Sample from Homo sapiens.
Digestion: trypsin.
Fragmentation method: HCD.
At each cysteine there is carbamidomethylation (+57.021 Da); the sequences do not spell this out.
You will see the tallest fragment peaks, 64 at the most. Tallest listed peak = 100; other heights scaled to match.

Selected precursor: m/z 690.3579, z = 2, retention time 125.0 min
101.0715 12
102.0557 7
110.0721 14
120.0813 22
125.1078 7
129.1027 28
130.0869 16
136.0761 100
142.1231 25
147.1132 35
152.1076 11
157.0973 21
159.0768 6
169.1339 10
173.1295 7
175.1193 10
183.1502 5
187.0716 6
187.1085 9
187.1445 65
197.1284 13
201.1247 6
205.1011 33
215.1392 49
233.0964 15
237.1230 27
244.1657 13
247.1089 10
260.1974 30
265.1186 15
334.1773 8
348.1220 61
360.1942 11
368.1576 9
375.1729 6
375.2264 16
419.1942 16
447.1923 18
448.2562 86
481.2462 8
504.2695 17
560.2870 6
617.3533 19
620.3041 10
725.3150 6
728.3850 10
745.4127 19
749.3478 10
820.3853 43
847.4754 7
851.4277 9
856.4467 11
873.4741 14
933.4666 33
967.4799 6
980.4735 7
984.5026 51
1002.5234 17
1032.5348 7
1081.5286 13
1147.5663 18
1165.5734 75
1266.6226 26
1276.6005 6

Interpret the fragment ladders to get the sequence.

With a charge of 2+, the precursor at m/z 690.3579 amounts to 1378.701 Da as a neutral molecule.

y series from the C-terminal end, starting value H2O + H+ (19.018):
y1 147.1132: +128.0954 = K
y2 260.1974: +113.0842 = L/I
y3 375.2264: +115.0290 = D
y4 504.2695: +129.0431 = E
y5 617.3533: +113.0838 = L/I
y6 745.4127: +128.0594 = Q
y7 873.4741: +128.0614 = Q
y8 1002.5234: +129.0493 = a mass that would fit E
y9 1165.5734: +163.0500 = Y
y10 1266.6226: +101.0492 = T
From the last y ion to the intact peptide (MH+): 113.09 = L/I

Putting the steps together: LTY(129.0493 Da)QQLEDLK. This is not a full sequence. I and L are not distinguished.

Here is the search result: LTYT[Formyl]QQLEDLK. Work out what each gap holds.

129.0493 Da is T[Formyl], whose residues add up to 129.043.
The whole peptide comes to 1378.698 Da, against 1378.701 measured.

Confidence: 0.90
Peak annotations: 101.0715 Q immonium, 102.0557 E immonium, 129.1027 y1-H2O, 130.0869 y1-NH3, 136.0761 Y immonium, 147.1132 y1, 187.1445 a2, 197.1284 b2-H2O, 215.1392 b2, 237.1230 TY-CO internal, 247.1089 TY-H2O internal, 260.1974 y2, 265.1186 TY internal, 360.1942 b3-H2O, 375.2264 y3, 504.2695 y4, 617.3533 y5, 728.3850 y6-NH3, 745.4127 y6, 856.4467 y7-NH3, 873.4741 y7, 984.5026 y8-H2O, 1002.5234 y8, 1147.5663 y9-H2O, 1165.5734 y9, 1266.6226 y10